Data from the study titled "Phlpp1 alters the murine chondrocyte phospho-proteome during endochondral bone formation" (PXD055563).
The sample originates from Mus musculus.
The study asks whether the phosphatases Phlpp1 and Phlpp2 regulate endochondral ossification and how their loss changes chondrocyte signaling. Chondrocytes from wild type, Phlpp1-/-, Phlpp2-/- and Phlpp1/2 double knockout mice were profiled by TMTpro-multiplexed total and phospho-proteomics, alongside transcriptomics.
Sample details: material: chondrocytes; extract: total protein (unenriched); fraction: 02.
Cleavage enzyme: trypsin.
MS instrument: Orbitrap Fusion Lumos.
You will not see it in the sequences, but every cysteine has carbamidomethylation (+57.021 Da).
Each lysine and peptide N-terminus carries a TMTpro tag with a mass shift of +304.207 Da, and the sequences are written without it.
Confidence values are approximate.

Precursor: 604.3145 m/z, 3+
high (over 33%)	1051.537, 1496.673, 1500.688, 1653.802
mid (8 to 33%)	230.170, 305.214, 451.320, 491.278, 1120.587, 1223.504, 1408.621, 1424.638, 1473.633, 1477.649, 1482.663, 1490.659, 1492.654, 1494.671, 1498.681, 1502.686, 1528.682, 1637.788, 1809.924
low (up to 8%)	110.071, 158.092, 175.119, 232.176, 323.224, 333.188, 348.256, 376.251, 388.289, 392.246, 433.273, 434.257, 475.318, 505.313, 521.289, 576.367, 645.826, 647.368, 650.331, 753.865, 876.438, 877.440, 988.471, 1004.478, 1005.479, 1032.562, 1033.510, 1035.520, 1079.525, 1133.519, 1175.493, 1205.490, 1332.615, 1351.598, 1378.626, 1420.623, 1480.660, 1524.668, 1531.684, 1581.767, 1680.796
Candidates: no confident match
Observed mass: 1809.922 Da